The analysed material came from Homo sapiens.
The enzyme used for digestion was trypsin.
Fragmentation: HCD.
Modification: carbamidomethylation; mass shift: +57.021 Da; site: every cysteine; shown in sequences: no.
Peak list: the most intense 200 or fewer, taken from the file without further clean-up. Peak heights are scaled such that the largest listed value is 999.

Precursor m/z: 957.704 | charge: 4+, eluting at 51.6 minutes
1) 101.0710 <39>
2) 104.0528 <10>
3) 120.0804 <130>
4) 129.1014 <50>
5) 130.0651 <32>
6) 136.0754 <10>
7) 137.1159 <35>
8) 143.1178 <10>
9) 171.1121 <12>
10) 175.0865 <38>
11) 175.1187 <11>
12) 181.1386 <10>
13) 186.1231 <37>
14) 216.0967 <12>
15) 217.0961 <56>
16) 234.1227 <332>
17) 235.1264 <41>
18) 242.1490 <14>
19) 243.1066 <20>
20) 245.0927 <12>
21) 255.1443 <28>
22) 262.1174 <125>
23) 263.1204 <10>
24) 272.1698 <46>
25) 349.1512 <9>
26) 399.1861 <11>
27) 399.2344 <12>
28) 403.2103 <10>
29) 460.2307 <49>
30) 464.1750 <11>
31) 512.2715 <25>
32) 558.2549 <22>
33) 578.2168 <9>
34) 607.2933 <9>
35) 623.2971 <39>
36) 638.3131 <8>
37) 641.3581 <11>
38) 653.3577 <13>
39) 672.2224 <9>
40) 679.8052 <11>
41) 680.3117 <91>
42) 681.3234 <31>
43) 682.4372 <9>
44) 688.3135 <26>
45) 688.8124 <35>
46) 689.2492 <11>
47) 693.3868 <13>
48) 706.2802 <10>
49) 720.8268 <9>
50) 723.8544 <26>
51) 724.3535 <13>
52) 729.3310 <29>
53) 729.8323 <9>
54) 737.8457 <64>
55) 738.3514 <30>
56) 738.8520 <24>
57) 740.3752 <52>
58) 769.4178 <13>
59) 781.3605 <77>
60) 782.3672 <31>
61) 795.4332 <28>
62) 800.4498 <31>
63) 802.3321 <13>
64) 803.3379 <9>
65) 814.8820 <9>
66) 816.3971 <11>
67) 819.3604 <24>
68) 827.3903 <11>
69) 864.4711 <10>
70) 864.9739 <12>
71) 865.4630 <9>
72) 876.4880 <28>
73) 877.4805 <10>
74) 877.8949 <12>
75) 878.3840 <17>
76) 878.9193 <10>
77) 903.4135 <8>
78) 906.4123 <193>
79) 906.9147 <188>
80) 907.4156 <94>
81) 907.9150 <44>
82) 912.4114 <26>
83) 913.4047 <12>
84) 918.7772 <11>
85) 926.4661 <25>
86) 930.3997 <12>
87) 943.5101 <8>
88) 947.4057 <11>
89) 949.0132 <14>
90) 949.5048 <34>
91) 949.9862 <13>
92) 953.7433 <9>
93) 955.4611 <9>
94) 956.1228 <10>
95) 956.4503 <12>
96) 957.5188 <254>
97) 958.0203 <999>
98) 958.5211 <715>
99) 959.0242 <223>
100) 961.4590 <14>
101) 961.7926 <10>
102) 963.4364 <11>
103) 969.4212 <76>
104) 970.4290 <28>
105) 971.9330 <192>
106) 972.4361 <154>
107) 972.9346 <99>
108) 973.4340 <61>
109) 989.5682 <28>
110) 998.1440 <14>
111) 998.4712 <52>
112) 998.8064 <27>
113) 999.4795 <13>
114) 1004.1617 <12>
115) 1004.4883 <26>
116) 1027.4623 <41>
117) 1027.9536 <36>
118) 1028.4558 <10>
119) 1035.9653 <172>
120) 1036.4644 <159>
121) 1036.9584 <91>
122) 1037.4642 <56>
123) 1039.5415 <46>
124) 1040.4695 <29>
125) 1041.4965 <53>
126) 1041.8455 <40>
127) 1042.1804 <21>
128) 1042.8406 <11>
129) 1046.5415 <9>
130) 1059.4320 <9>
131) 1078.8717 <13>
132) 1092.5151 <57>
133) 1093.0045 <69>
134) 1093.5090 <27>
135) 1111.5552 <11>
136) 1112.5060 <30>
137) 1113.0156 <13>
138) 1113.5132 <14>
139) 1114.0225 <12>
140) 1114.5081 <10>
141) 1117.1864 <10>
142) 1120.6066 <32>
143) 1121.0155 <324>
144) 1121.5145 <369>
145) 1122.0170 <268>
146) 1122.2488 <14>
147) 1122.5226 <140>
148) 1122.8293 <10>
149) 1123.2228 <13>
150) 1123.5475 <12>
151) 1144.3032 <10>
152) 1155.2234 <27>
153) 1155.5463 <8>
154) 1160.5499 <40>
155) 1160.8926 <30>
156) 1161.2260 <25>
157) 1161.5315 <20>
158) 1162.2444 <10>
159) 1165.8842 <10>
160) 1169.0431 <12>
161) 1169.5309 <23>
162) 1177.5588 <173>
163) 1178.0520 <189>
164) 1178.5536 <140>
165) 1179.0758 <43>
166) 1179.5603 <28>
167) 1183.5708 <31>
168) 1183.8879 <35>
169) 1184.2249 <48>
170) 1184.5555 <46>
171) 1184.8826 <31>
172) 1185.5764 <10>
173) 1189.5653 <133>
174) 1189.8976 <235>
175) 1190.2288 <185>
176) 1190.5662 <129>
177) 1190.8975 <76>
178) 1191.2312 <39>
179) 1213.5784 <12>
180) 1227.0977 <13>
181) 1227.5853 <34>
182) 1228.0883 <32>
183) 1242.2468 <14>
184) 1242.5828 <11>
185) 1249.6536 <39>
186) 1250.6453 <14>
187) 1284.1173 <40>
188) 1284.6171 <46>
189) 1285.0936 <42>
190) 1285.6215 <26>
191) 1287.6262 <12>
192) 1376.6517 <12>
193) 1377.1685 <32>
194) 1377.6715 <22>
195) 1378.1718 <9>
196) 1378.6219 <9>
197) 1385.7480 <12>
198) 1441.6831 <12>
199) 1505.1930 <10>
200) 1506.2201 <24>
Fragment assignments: 175.1187 -> y1 | 272.1698 -> y2 | 403.2103 -> y3 | 460.2307 -> y4 | 623.2971 -> y5 | 680.3117 -> y6 | 781.3605 -> y7 | 912.4114 -> y8 | 969.4212 -> y9 | 1040.4695 -> y10 | 827.3903 -> y16++ | 877.8949 -> y17++ | 906.4123 -> y18++ | 971.9330 -> y19++ | 1035.9653 -> y20++ | 1092.5151 -> y21++ | 1121.0155 -> y22++ | 1177.5588 -> y23++ | 1227.0977 -> y24++ | 1284.1173 -> y25++ | 1376.6517 -> y27++ | 1041.4965 -> y30+++ | 1160.5499 -> y33+++ | 1189.5653 -> y34+++ | 262.1174 -> b2 | 349.1512 -> b3 | 464.1750 -> b4 | 578.2168 -> b5 | 706.2802 -> b6 | 819.3604 -> b7 | 947.4057 -> b8 | 688.3135 -> b12++ | 737.8457 -> b13++ | 255.1443 -> y2-NH3 | 1027.4623 -> y20-NH3++ | 1112.5060 -> y22-NH3++ | 1169.0431 -> y23-NH3++ | 245.0927 -> b2-NH3 | 689.2492 -> b6-NH3 | 802.3321 -> b7-NH3 | 930.3997 -> b8-NH3 | 1059.4320 -> b9-NH3 | 679.8052 -> b12-NH3++ | 729.3310 -> b13-NH3++ | 234.1227 -> a2 | 143.1178 -> internal IG-CO | 171.1121 -> internal IG | 186.1231 -> internal GK | 216.0967 -> internal TN | 242.1490 -> internal QL | 243.1066 -> internal NQ | 399.2344 -> internal GKNV | 101.0710 -> imm. Q | 104.0528 -> imm. M | 120.0804 -> imm. F | 136.0754 -> imm. Y | 235.1264 -> a2 iso1 | 263.1204 -> b2 iso1 | 688.8124 -> b12++ iso1 | 729.8323 -> b13-NH3++ iso1 | 738.3514 -> b13++ iso1 | 738.8520 -> b13++ iso2 | 782.3672 -> y7 iso1 | 803.3379 -> b7-NH3 iso1 | 906.9147 -> y18++ iso1 | 907.4156 -> y18++ iso2 | 907.9150 -> y18++ iso3 | 970.4290 -> y9 iso1 | 972.4361 -> y19++ iso1 | 972.9346 -> y19++ iso2 | 973.4340 -> y19++ iso3 | 1036.4644 -> y20++ iso1 | 1036.9584 -> y20++ iso2 | 1037.4642 -> y20++ iso3 | 1113.0156 -> y22-NH3++ iso1 | 1113.5132 -> y22-NH3++ iso2 | 1114.0225 -> y22-NH3++ iso3 | 1121.5145 -> y22++ iso1 | 1122.0170 -> y22++ iso2 | 1122.5226 -> y22++ iso3 | 1160.8926 -> y33+++ iso1 | 1161.2260 -> y33+++ iso2 | 1178.0520 -> y23++ iso1 | 1178.5536 -> y23++ iso2 | 1189.8976 -> y34+++ iso1 | 1190.2288 -> y34+++ iso2 | 1190.5662 -> y34+++ iso3 | 1284.6171 -> y25++ iso1
Putative IDs:
* NFSDNQLQEGKNVIGLQMGTNRGASQAGMTGYGMPR - very strong, 99%
PTMs: none | Monoisotopic mass: 3826.7938 Da | Intensity explained: 57% | Bond coverage: 28 of 35 | From protein: Transgelin-2 (TAGLN2, P37802) | Position in protein: 161-196 | Organism: Homo sapiens | Order not shown by the fragments: N1-F2, G10-K11, N21-Q26